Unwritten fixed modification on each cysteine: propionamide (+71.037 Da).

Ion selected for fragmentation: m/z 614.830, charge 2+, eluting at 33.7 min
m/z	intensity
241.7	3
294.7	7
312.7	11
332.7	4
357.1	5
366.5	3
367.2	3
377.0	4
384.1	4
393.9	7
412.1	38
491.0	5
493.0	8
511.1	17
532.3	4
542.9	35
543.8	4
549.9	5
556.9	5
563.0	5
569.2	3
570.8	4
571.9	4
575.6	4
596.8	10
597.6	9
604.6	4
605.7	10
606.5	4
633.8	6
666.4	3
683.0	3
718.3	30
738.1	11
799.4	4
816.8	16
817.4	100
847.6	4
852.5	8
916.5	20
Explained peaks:
b4	312.7
y3	377.0
a5	384.1
b5-18	393.9
b5	412.1
y4	491.0
b6-18	493.0
b6	511.1
y10^2	542.9
parent-18^2	605.7
y6	718.3
b8	738.1
y7-18	799.4
y7	817.4
b9	852.5
y8	916.5
Candidate peptides:
1. SGPAVVNINTEK 99%
Mods: none
Elemental formula: C52H89N15O19
Theoretical neutral mass: 1227.6459 Da
Cleavages seen: 6 of 11
Source protein: Probable periplasmic serine endoprotease DegP-like (Defa_11790, A0ABQ0E7R8)
Precursor neutral mass: 1227.645 Da

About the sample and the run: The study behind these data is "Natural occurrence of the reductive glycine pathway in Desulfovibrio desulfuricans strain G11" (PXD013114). Species sampled: Desulfovibrio falkowii. Sample details: strain: G11 (DSM 7057); material: cells; medium: heterotrophic (acetate/H2/CO2/sulphate); time: late exponential phase. Protein cleavage by trypsin. Mass spectrometer LTQ Orbitrap, fragmentation CID. The fragment scans are low resolution (about ±0.5 m/z).